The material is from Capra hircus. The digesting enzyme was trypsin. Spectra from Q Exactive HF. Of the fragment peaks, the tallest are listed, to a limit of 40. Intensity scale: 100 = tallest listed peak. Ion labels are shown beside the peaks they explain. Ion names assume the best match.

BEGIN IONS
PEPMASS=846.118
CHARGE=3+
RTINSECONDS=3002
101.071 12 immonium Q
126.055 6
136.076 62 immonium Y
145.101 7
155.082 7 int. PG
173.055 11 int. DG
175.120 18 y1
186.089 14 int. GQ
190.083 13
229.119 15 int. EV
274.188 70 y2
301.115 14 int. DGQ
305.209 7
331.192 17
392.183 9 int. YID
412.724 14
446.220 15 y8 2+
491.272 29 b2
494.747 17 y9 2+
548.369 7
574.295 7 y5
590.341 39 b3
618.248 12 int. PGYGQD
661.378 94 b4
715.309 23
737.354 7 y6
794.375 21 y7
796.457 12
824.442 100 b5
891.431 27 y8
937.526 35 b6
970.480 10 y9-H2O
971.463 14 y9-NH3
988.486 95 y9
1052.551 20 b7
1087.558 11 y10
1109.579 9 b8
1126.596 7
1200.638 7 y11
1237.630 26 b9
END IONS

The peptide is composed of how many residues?
21 residues in total.

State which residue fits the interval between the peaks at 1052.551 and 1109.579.
The two peaks differ by 57.028; this matches glycine (G), residue mass 57.021.

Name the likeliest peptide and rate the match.
(+304.21)-GEVAYIDGQVLVPPGYGQDVR
Conf.: very strong